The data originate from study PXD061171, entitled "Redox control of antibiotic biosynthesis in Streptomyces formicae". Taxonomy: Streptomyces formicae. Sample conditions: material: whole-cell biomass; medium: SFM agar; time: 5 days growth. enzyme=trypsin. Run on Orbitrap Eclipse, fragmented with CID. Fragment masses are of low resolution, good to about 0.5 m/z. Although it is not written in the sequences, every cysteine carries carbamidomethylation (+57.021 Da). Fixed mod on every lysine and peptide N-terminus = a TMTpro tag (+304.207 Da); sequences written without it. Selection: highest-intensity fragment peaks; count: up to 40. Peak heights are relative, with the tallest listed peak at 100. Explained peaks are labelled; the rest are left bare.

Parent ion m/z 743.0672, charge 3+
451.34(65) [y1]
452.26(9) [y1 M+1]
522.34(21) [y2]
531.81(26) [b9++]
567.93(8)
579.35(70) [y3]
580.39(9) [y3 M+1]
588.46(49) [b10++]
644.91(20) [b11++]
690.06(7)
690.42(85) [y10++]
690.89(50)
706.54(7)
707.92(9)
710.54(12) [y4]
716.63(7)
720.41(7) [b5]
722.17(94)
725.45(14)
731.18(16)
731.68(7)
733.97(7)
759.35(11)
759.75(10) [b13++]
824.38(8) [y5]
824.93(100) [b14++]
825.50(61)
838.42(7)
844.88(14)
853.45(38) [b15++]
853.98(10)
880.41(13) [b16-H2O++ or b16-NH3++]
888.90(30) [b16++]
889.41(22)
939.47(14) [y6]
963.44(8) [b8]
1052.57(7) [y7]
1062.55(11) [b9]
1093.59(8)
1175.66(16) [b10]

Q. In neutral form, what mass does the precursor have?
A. That works out to 2226.180 Da: (m/z − 1.00728) × 3.

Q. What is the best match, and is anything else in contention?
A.
1. ATDGAGADVILDNMGAK, confident, 99%

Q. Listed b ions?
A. b5, b8, b9, b10, b11, b13, b14, b15 and b16.

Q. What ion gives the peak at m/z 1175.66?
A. The peak at m/z 1175.66 belongs to b10, i.e. the first 10 residues (ATDGAGADVI), charge 1+.

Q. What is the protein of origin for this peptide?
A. Quinone oxidoreductase (KY5_4126, A0A291QCE0), residues 203 to 219.